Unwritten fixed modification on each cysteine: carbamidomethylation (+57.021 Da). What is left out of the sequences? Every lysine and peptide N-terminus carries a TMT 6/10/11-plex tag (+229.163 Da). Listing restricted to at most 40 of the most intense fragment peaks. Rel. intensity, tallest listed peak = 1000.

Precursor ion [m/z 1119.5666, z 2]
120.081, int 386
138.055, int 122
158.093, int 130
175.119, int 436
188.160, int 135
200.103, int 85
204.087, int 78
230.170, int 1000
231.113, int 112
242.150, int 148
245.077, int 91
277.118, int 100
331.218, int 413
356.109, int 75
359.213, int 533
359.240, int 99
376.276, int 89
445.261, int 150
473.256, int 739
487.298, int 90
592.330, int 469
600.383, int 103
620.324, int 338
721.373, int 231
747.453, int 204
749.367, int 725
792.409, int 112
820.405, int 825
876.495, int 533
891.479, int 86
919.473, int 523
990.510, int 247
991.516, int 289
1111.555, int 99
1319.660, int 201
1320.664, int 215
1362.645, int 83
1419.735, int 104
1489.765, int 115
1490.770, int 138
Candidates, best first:
- ENFEAVAQEDEFLQLAR | secure, 99%
Calculated mass: 2237.1167 Da
Mass error: +0.9 ppm
Explained intensity: 92%
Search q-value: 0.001
Taxon: Mus musculus
Stretches of unproven order: Q8-E9, L15-A16
Peak labels:
120.081, int 386 "imm. F"
138.055, int 122 "none"
158.093, int 130 "y1-NH3"
175.119, int 436 "y1"
188.160, int 135 "none"
200.103, int 85 "int. AQ"
204.087, int 78 "none"
230.170, int 1000 "intact tag"
231.113, int 112 "none"
242.150, int 148 "int. LQ"
245.077, int 91 "int. ED"
277.118, int 100 "int. FE"
331.218, int 413 "a1"
356.109, int 75 "none"
359.213, int 533 "b1"
359.240, int 99 "y3"
376.276, int 89 "none"
445.261, int 150 "a2"
473.256, int 739 "b2"
487.298, int 90 "y4"
592.330, int 469 "a3"
600.383, int 103 "y5"
620.324, int 338 "b3"
721.373, int 231 "a4"
747.453, int 204 "y6"
749.367, int 725 "b4"
792.409, int 112 "a5"
820.405, int 825 "b5"
876.495, int 533 "y7"
891.479, int 86 "a6"
919.473, int 523 "b6"
990.510, int 247 "b7"
991.516, int 289 "y8"
1111.555, int 99 "none"
1319.660, int 201 "y11"
1320.664, int 215 "y11 iso1"
1362.645, int 83 "b10"
1419.735, int 104 "none"
1489.765, int 115 "y13"
1490.770, int 138 "y13 iso1"

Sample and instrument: Organism: Mus musculus. Sample conditions: strain: C57BL/6 background; material: tibialis anterior muscle; health: mixed: healthy and Duchenne muscular dystrophy models; multiplexed genotypes: wild type, mdx, mdx52 (3 mice each); fraction: IEF fraction 11. The digesting enzyme was trypsin. Mass spectrometer: Q Exactive. Fragmentation method: HCD.